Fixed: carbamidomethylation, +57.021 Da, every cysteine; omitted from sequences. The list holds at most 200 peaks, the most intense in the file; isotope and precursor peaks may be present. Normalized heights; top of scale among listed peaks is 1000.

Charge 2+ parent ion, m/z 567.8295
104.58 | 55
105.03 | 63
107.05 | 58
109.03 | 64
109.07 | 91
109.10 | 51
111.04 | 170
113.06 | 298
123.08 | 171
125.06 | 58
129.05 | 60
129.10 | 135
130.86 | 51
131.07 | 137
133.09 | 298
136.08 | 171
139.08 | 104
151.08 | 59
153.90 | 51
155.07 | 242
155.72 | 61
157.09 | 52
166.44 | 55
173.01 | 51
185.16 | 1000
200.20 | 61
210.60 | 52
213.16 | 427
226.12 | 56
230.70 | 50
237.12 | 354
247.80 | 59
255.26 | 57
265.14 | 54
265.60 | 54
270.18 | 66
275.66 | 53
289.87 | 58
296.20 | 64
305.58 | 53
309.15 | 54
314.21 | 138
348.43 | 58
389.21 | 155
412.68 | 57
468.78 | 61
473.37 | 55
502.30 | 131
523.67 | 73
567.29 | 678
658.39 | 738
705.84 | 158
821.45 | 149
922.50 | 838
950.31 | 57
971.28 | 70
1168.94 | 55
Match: LVTYGVLAGNK
Confidence: secure
Mods: none
Elemental formula: C52H87N13O15
Share of listed intensity explained: 46%
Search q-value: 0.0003
Source protein: Allophycocyanin subunit alpha-B (apcD, P72870)
Location: 91-101
Order not fixed by the main ion series: L1-V2, G5-V6, A8-K11
Peak annotations:
y1-H2O 129.10
immonium Y 136.08
a2 185.16
b2 213.16
internal GVL 270.18
b3-H2O 296.20
b3 314.21
y4 389.21
y5 502.30
y7 658.39
y8 821.45
y9 922.50

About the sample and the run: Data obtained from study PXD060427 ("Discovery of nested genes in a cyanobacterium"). The sample was taken from Synechocystis sp. PCC 6803. Sample details: strain: PCC 6803; material: cells; genotype: wild type with plasmid pVZ322S expressing Slr1079-3xFLAG; treatment: bait: Slr1079-3xFLAG; time: 24 h after rhamnose induction; medium: CD medium (high-density cultivation); extract: anti-FLAG co-immunoprecipitation eluate. The digest was prepared with trypsin. Data were collected on Q Exactive HF. Where isotope peaks gave a fragment's charge, it was converted to its singly charged m/z.